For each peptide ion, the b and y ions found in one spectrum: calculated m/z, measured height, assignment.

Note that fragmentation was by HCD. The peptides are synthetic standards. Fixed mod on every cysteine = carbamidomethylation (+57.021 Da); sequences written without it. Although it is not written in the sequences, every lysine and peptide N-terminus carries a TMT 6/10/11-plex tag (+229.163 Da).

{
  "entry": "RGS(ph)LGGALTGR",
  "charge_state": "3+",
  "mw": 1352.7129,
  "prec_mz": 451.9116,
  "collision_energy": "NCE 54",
  "ms2": [[175.119, 0.90, "y1"], [193.639, 1.00, "b1(2+)"], [222.150, 0.36, "b2(2+)"], [232.140, 0.29, "y2"], [305.649, 0.03, "b3(2+)"], [333.188, 0.53, "y3"], [386.271, 0.10, "b1"], [390.702, 0.04, "b5(2+)"], [419.213, 0.02, "b6(2+)"], [443.293, 0.10, "b2"], [446.272, 0.19, "y4"], [517.309, 0.08, "y5"], [574.331, 0.08, "y6"], [631.352, 0.16, "y7"]]
}

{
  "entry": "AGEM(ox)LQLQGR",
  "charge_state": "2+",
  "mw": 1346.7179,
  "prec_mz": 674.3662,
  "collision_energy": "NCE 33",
  "ms2": [[175.119, 1.00, "y1"], [232.140, 0.17, "y2"], [301.207, 0.50, "b1"], [358.229, 0.68, "b2"], [360.199, 0.14, "y3"], [473.283, 0.14, "y4"], [487.271, 0.50, "b3"], [601.342, 0.15, "y5"], [634.307, 0.26, "b4"], [714.426, 0.19, "y6"], [747.391, 0.17, "b5"], [861.461, 0.09, "y7"], [875.449, 0.24, "b6"], [988.534, 0.44, "b7"], [1047.525, 0.12, "y9"], [1116.592, 0.19, "b8"]]
}

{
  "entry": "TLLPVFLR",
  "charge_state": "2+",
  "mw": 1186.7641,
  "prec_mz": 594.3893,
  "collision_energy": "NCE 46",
  "ms2": [[175.119, 0.58, "y1"], [288.203, 0.07, "y2"], [316.200, 0.02, "y5(2+)"], [331.218, 0.39, "b1"], [429.284, 0.06, "y7(2+)"], [435.271, 0.06, "y3"], [444.302, 0.62, "b2"], [534.340, 0.02, "y4"], [557.386, 1.00, "b3"], [631.393, 0.21, "y5"], [654.439, 0.08, "b4"], [744.477, 0.07, "y6"], [753.507, 0.17, "b5"], [857.561, 0.07, "y7"], [900.576, 0.02, "b6"]]
}

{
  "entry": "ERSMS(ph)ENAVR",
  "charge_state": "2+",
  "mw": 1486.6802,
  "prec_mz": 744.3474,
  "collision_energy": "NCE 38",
  "ms2": [[175.119, 1.00, "y1"], [274.187, 0.10, "y2"], [345.224, 0.10, "y3"], [359.213, 0.15, "b1"], [459.267, 0.37, "y4"], [515.314, 0.15, "b2"], [588.310, 0.23, "y5"], [602.346, 0.04, "b3"], [733.386, 0.06, "b4"]]
}

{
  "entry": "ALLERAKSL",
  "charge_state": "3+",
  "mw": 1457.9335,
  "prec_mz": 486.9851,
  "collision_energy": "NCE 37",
  "ms2": [[132.102, 0.14, "y1"], [219.134, 0.28, "y2"], [301.207, 0.48, "b1"], [402.269, 0.66, "y5(2+)"], [406.763, 0.37, "b5(2+)"], [414.291, 1.00, "b2"], [442.282, 0.03, "b6(2+)"], [466.790, 0.08, "y6(2+)"], [523.332, 0.13, "y7(2+)"], [527.375, 0.69, "b3"], [576.392, 0.26, "y3"], [579.874, 0.18, "y8(2+)"], [647.429, 0.34, "y4"], [656.418, 0.30, "b4"], [883.556, 0.04, "b6"]]
}

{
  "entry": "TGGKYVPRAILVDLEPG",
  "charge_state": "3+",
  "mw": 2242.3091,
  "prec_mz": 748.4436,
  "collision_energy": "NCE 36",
  "ms2": [[173.092, 1.00, "y2"], [331.218, 0.03, "b1"], [483.295, 0.01, "b5(2+)"], [532.829, 0.06, "b6(2+)"], [659.406, 0.02, "b8(2+)"], [694.924, 0.01, "b9(2+)"], [751.466, 0.03, "b10(2+)"], [808.008, 0.06, "b11(2+)"], [857.543, 0.06, "b12(2+)"], [915.056, 0.66, "b13(2+)"], [957.057, 0.02, "y16(2+)"], [965.582, 0.01, "b5"], [971.598, 0.12, "b14(2+)"], [1036.119, 0.26, "b15(2+)"], [1064.651, 0.02, "b6"]]
}

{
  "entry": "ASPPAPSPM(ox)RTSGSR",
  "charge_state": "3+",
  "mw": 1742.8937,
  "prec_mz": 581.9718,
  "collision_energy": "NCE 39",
  "ms2": [[175.119, 0.38, "y1"], [301.207, 0.44, "b1"], [319.172, 0.06, "y3"], [332.180, 0.12, "y6(2+)"], [388.239, 1.00, "b2"], [406.204, 0.18, "y4"], [454.224, 0.03, "y8(2+)"], [485.292, 0.12, "b3"], [507.252, 0.18, "y5"], [630.312, 0.06, "y12(2+)"], [653.382, 0.94, "b5"], [678.838, 0.12, "y13(2+)"], [722.354, 0.06, "y14(2+)"], [785.398, 0.03, "b14(2+)"], [837.467, 0.12, "b7"], [1081.555, 0.03, "b9"]]
}

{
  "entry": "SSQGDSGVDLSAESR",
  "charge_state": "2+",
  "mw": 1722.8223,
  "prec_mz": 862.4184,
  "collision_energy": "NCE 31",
  "ms2": [[175.119, 0.15, "y1"], [262.151, 0.54, "y2"], [317.202, 0.17, "b1"], [391.194, 0.01, "y3"], [404.234, 0.09, "b2"], [462.231, 0.05, "y4"], [532.293, 0.14, "b3"], [549.263, 0.09, "y5"], [589.314, 0.04, "b4"], [662.347, 1.00, "y6"], [704.341, 0.82, "b5"], [777.374, 0.08, "y7"], [791.373, 0.07, "b6"], [848.395, 0.07, "b7"], [876.442, 0.01, "y8"], [933.464, 0.05, "y9"], [947.463, 0.14, "b8"], [1020.496, 0.72, "y10"], [1062.490, 0.79, "b9"], [1135.523, 0.04, "y11"], [1175.574, 0.11, "b10"], [1192.544, 0.12, "y12"], [1262.606, 0.07, "b11"], [1320.603, 0.05, "y13"], [1333.643, 0.06, "b12"], [1407.635, 0.12, "y14"], [1462.686, 0.26, "b13"], [1549.718, 0.09, "b14"]]
}

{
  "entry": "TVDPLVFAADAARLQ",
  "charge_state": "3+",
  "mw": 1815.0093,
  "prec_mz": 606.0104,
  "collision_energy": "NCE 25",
  "ms2": [[147.076, 0.11, "y1"], [260.160, 0.12, "y2"], [408.222, 0.03, "y8(2+)"], [416.262, 0.13, "y3"], [481.756, 0.15, "y9(2+)"], [487.299, 0.34, "y4"], [545.313, 0.17, "b3"], [558.336, 0.31, "y5"], [642.366, 0.21, "b4"], [673.363, 0.68, "y6"], [744.400, 0.88, "y7"], [755.450, 0.87, "b5"], [778.935, 0.27, "b13(2+)"], [815.437, 0.43, "y8"], [835.477, 0.18, "b14(2+)"], [854.518, 1.00, "b6"], [962.505, 0.40, "y9"], [1001.587, 0.08, "b7"], [1061.574, 0.06, "y10"]]
}